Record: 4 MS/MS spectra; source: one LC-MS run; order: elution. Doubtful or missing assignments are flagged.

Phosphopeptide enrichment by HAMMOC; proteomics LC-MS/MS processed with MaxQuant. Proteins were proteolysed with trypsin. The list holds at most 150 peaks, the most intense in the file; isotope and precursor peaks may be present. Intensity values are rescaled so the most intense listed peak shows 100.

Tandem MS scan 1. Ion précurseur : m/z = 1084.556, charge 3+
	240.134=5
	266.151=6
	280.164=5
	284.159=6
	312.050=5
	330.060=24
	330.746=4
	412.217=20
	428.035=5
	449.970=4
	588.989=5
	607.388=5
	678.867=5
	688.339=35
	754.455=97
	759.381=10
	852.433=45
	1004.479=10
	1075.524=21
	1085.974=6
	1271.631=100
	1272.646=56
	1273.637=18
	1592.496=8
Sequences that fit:
* KLPSVQVADVEATQQEEKPVASSAAPASSGNR, probability 0.40
* KLPSVQVADVEATQQEEKPVAGSTAPASSGNR, probability 0.20
The evidence is split between these peptides.
Explained peaks, assuming the first:
240.134 → internal AAP
266.151 → internal PSV-H2O
284.159 → internal PSV
412.217 → internal PSVQ
688.339 → y7
759.381 → y8
1004.479 → y11
1075.524 → y12
1271.631 → y14

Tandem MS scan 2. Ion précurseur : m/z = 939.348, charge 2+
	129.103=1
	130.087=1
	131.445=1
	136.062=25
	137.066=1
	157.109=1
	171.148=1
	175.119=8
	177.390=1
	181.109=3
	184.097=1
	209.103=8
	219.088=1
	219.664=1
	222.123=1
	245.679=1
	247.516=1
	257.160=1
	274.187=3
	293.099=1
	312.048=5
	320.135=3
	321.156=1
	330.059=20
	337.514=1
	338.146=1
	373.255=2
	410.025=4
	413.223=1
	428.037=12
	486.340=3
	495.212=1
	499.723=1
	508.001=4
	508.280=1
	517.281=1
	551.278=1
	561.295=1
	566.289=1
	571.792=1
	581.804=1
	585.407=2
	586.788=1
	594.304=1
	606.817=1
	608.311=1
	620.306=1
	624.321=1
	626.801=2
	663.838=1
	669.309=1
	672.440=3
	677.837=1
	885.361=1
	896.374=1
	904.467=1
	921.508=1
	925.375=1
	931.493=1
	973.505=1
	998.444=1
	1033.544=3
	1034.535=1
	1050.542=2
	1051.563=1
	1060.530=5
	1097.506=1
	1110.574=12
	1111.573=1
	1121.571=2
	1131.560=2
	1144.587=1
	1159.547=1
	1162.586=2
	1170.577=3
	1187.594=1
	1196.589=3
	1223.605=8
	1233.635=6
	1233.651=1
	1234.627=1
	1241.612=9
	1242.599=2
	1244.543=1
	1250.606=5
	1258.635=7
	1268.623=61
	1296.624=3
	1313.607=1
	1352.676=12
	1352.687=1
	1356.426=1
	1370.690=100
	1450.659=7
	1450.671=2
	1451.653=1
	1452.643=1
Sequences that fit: no peptide assigned

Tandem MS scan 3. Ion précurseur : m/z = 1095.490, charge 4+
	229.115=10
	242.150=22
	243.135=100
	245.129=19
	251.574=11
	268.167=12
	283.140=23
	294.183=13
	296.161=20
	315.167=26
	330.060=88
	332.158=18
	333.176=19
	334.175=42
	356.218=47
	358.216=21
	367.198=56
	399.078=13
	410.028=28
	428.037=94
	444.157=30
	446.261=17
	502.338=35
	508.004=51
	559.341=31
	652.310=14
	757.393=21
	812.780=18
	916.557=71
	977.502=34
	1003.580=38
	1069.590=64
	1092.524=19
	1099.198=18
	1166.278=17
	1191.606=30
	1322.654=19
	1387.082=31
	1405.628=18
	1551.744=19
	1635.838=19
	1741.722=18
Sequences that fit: unassigned

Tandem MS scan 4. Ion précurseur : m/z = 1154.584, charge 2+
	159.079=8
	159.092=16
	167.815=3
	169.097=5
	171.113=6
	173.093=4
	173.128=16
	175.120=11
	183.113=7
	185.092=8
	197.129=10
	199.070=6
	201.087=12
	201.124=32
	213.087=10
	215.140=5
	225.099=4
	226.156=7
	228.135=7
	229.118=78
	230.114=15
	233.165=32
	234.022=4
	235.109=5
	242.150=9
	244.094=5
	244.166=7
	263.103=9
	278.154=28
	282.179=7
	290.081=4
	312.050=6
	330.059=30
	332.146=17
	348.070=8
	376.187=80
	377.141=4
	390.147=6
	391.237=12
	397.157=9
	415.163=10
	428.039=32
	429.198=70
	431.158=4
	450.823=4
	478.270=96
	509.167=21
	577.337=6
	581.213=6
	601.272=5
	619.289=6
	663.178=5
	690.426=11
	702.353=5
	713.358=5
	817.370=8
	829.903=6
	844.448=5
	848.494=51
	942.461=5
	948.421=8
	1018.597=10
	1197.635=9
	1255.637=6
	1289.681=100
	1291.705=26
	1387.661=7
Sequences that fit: unidentified